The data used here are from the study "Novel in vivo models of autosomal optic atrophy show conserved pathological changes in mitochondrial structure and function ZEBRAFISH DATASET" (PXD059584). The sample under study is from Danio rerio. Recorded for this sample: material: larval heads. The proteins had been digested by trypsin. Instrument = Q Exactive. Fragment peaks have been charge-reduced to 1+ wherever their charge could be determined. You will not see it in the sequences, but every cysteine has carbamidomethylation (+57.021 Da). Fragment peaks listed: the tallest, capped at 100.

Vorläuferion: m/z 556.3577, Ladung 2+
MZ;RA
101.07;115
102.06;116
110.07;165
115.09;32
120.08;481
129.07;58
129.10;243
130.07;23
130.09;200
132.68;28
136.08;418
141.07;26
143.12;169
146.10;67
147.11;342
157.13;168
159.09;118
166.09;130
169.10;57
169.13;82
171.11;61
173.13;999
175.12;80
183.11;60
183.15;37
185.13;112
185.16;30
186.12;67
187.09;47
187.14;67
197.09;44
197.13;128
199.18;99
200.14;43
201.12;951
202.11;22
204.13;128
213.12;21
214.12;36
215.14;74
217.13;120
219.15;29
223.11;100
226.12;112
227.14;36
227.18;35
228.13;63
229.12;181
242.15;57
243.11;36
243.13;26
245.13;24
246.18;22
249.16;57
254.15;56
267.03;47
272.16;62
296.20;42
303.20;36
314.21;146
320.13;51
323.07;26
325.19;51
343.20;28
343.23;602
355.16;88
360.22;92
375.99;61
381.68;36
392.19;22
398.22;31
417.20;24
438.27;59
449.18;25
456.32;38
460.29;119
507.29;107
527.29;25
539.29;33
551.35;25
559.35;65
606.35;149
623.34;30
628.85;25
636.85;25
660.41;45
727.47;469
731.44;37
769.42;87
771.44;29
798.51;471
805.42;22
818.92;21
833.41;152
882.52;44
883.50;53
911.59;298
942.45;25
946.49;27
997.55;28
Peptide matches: {"SLLAGLTLPVK": "very high"}
Molecular formula: C52H94N12O14
Error: -0.4 ppm
Intensity explained: 56%
Backbone bonds with an ion: 6 of 10
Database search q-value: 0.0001
Taxon: Danio rerio
Identified fragments: 173.13 a2+; 201.12 b2+; 343.23 y3+; 798.51 y8+; 727.47 y7+; 147.11 y1+; 911.59 y9+; 129.10 y1-H2O+; 130.09 y1-NH3+; 143.12 GL-CO internal; 157.13 LA-CO internal; 314.21 b3+; 197.13 PV internal; 101.07 AG-CO internal; 185.13 LA internal; 199.18 LL-CO internal; 169.13 PV-CO internal; 215.14 LT internal; 187.14 LT-CO internal; 272.16 GLT internal; 171.11 GL internal; 183.11 b2-H2O+; 129.07 AG internal; 242.15 LAG internal; 254.15 GLT-H2O internal; 296.20 b3-H2O+; 227.18 LL internal; 343.20 AGLT internal; 246.18 y2+